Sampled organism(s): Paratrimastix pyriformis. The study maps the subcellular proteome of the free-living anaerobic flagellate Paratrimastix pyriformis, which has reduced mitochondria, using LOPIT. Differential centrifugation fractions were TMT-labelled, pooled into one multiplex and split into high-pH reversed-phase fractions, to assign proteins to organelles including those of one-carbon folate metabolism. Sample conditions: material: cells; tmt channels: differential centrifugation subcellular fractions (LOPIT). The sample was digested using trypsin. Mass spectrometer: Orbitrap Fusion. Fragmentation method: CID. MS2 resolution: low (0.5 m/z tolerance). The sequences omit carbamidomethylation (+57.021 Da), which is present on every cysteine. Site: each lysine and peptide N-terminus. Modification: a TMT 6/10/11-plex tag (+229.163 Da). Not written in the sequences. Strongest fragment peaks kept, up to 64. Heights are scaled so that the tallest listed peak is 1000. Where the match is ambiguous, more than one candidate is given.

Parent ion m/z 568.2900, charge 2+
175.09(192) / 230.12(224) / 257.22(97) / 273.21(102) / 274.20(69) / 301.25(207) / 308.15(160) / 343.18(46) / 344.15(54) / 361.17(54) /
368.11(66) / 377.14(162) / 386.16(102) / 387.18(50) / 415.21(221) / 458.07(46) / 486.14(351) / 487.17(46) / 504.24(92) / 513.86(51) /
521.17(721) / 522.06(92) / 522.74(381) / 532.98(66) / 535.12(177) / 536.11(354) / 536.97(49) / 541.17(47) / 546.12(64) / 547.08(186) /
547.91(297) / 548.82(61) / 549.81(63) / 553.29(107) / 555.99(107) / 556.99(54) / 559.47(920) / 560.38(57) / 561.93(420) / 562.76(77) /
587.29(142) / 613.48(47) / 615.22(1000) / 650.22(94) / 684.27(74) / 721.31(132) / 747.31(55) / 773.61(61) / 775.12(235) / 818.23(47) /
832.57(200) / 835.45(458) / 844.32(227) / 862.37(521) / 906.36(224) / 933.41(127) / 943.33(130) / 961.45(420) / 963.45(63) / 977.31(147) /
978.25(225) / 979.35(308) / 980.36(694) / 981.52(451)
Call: ANAECSVR (firm)
Chemical formula: C42[13C]4H79N14[15N]O16S | Calculated monoisotopic mass: 1134.5654 Da | Mass error: +0.0 ppm | Cleavages seen: 7 of 7 | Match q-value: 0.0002 | Protein: ABM domain-containing protein (PAPYR_4513, A0ABQ8URU5) | Location: 31-38 | Species: Paratrimastix pyriformis | Order not fixed by the main ion series: none
Identified fragments: 175.09 y1, 257.22 y2-NH3, 273.21 a1, 301.25 b1, 343.18 y3-H2O, 344.15 y3-NH3, 361.17 y3, 415.21 b2, 486.14 b3, 487.17 b3 iso1, 504.24 y4-NH3, 521.17 y4, 522.06 y4 iso1, 559.47 precursor-H2O(2+), 587.29 a4, 615.22 b4, 650.22 y5, 721.31 y6, 747.31 a5, 818.23 y7-NH3, 835.45 y7, 844.32 b6-H2O, 862.37 b6, 933.41 a7, 943.33 b7-H2O, 961.45 b7